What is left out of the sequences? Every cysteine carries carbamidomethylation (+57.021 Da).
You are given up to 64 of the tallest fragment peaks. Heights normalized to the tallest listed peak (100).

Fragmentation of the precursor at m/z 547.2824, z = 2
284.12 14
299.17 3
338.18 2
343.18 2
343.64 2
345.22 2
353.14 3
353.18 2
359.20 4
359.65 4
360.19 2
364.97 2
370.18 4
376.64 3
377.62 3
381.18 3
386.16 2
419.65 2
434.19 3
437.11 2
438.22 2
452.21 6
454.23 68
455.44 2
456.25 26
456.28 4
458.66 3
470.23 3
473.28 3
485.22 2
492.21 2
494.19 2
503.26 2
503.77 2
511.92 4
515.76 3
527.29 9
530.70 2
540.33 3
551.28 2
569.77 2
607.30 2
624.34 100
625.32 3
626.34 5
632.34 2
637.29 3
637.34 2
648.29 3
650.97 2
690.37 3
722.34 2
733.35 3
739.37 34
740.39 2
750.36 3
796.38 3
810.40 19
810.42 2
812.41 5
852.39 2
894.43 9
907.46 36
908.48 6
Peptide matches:
#1 SVPADPAPPSR 0.99
Molecular formula: C47H76N14O16; Mass error: -5.6 ppm; Protein: Protein phosphatase Slingshot homolog 1 (SSH1, Q8WYL5); Residues: 834-844; Taxon: Homo sapiens
Fragment ions:
int(PAD)	284.12
int(APPS)	353.18
y3	359.20
int(PADP)	381.18
b5-H2O	452.21
y9++	454.23
y4	456.25
b5	470.23
y10++	503.77
y5	527.29
y6	624.34
y7-NH3	722.34
y7	739.37
y8	810.40
y9	907.46

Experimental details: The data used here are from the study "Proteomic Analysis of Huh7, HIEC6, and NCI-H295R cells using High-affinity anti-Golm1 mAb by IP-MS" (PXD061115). This one is from Homo sapiens. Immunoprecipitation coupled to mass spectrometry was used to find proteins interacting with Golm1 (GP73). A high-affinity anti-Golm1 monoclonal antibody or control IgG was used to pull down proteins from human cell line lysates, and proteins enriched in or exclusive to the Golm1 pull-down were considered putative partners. The digestion used trypsin. MS instrument: Bruker Daltonics timsTOF series.